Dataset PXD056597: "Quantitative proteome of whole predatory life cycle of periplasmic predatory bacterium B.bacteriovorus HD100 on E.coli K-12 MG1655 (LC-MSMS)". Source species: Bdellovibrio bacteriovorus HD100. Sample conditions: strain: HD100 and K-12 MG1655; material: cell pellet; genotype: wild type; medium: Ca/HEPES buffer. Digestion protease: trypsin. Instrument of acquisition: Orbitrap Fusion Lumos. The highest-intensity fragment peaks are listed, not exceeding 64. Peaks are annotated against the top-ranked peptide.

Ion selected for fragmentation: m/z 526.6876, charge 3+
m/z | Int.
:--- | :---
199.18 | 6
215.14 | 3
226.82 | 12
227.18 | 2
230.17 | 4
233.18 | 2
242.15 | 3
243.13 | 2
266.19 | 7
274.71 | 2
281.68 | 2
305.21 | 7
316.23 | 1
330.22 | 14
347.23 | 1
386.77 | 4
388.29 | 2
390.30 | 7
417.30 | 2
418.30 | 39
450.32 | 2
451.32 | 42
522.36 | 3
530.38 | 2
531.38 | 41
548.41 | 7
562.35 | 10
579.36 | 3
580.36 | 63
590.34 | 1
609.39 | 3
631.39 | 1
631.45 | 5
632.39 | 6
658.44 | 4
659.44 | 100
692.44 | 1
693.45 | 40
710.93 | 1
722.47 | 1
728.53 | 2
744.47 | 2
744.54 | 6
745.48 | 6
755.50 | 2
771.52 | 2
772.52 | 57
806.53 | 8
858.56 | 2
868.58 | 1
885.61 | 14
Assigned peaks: 451.32 = y(1)+ +K(tmtpro) | 580.36 = y(2)+ +E | 693.45 = y(3)+ +I | 347.23 = y(3)++ | 806.53 = y(4)+ +L | 418.30 = b(1)+ +(tmtpro)-I | 531.38 = b(2)+ +L | 659.44 = b(3)+ +Q | 772.52 = b(4)+ +L | 885.61 = b(5)+ +L | 562.35 = y(2)-H2O+ | 281.68 = y(2)-H2O++ | 755.50 = b(4)-NH3+ | 868.58 = b(5)-NH3+ | 390.30 = a(1)+ | 631.45 = a(3)+ | 199.18 = int. LL-CO | 215.14 = int. IE-CO | 227.18 = int. LL | 242.15 = int. LQ | 243.13 = int. IE | 305.21 = intact tag
ID: (tmtpro)-ILQLLIEK(tmtpro)
How sure: firm, 99%
Modified residues: a TMTpro tag on the N-terminus and a TMTpro tag on K8
Calculated mass: 1577.0413 Da
Share of listed intensity explained: 81%
Bonds covered: 7 of 7
Source protein: Conserved Two-component response regulator (Bd3451, Q6MHT7)
Organism: Bdellovibrio bacteriovorus
Neutral mass: 1577.041 Da
Order taken from the database: none
Probably co-isolated: (tmtpro)-LVDLILSAK(tmtpro) (3+, m/z 527.35): 522.36 = y(2)+ | 609.39 = y(3)+ | 632.39 = b(3)+ | 722.47 = y(4)+ | 745.48 = b(4)+ | 858.56 = b(5)+